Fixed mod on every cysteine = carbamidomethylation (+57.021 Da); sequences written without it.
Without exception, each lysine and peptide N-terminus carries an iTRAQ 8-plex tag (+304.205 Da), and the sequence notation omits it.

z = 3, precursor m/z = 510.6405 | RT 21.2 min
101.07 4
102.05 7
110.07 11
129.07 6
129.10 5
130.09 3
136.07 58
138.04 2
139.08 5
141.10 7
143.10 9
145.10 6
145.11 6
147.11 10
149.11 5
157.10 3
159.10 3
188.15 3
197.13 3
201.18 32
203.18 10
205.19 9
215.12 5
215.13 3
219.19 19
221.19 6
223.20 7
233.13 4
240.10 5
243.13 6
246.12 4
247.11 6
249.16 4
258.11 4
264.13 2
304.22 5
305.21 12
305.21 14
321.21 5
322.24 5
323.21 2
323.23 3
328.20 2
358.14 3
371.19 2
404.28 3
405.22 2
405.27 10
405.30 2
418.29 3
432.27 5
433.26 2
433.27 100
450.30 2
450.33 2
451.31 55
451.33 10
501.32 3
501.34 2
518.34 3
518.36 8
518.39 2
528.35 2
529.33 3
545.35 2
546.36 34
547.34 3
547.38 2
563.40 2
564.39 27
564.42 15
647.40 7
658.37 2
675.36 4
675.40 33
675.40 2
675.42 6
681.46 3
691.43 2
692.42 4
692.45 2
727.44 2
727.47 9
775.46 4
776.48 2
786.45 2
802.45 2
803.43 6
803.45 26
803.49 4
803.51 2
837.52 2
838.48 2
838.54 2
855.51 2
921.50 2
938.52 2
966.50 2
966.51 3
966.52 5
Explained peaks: y1+ = 451.31; y2+ = 564.39; y3+ = 727.47; y4+ = 855.51; b1+ = 433.27; b2+ = 546.36; b3+ = 675.40; b4+ = 803.45; b5+ = 966.52; y2-NH3+ = 547.38; y4-NH3+ = 838.48; b2-H2O+ = 528.35; b2-NH3+ = 529.33; b3-NH3+ = 658.37; a1+ = 405.27; a2+ = 518.36; a3+ = 647.40; a4+ = 775.46; a5+ = 938.52; EQ-H2O internal = 240.10; LE internal = 243.13; EQ internal = 258.11; LEQ internal = 371.19; imm(Q) = 101.07; imm(E) = 102.05; imm(Y) = 136.07; intact tag = 305.21
Possible identities:
  QLEQYLK | 98%
PTMs: only the fixed ones
Calculated mass: 1528.9075 Da
Matched intensity: 55%
Bonds covered: 6 of 6
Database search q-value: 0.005
Residues whose order the peaks leave open: none

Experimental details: The sample derives from Arachis hypogaea. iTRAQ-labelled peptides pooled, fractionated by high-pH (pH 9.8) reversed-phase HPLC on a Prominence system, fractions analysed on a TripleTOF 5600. Conditions of this sample: run type: fraction series; material: shell; extract: high-pH reversed-phase peptide fraction; itraq channels: mixed treatment conditions. Proteins were digested with trypsin. The instrument was TripleTOF 5600.